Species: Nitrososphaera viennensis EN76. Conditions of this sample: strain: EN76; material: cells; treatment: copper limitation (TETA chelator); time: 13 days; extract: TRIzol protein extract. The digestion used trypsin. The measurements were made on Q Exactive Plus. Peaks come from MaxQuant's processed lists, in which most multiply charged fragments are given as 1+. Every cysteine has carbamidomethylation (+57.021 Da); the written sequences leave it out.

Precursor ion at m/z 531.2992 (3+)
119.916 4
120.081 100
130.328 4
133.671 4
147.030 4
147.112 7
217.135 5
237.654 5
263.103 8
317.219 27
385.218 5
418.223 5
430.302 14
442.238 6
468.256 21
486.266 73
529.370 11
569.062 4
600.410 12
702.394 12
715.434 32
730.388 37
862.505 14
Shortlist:
#1 RDLTPFFDAVIGLK, probability 0.99
Calculated mass: 1590.8770 Da | Error: -0.8 ppm | Bond coverage: 9 of 13 | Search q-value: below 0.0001 | Protein: 5'-deoxynucleotidase (NVIE_014010, A0A060HQ12) | Position in protein: 4-17 | Precursor neutral mass: 1590.876 Da
Marked peaks: 147.112 [y1] | 317.219 [y3] | 430.302 [y4] | 529.370 [y5] | 600.410 [y6] | 715.434 [y7] | 862.505 [y8] | 385.218 [b3] | 486.266 [b4] | 730.388 [b6] | 468.256 [b4-H2O] | 702.394 [a6] | 263.103 [internal FD] | 120.081 [immonium F]